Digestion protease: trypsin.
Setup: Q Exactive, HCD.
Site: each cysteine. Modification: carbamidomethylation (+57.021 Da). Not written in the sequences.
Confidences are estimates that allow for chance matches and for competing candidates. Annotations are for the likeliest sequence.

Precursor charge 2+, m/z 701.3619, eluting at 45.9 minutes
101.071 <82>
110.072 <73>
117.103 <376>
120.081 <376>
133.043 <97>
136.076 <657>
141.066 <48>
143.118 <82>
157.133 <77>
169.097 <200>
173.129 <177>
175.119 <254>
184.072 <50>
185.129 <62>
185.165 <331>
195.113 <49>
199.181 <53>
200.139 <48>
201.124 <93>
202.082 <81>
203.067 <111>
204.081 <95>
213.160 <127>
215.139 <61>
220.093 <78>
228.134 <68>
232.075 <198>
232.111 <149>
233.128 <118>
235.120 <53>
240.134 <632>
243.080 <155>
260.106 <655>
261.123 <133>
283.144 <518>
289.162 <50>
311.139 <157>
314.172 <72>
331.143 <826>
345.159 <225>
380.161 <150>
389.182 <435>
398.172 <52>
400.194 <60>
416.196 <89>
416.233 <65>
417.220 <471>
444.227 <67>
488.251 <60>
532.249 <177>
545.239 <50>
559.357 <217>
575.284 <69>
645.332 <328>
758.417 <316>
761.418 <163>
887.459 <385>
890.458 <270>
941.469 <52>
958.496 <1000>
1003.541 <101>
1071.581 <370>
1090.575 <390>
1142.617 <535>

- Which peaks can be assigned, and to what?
  m/z 175.119: y1 +R
m/z 289.162: y2 +N
m/z 417.220: y3 +Q
m/z 532.249: y4 +D
m/z 645.332: y5 +I
m/z 758.417: y6 +I
m/z 887.459: y7 +E
m/z 958.496: y8 +A
m/z 1071.581: y9 +I
m/z 1142.617: y10 +A
m/z 260.106: b2 +VC
m/z 331.143: b3 +A
m/z 444.227: b4 +I
m/z 400.194: y3-NH3
m/z 941.469: y8-NH3
m/z 232.111: a2
m/z 416.233: a4
m/z 157.133: int. AI-CO
m/z 185.129: int. AI
m/z 204.081: int. CA-CO
m/z 232.075: int. CA
m/z 314.172: int. IAE
m/z 345.159: int. CAI
m/z 416.196: int. CAIA
m/z 101.071: imm Q
m/z 133.043: imm C(cam)

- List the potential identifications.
  1. VCAIAEIIDQNR, 0.99

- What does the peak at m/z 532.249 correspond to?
  Peak at m/z 532.249, assigned y4: the last 4 residues (DQNR), charge 1+.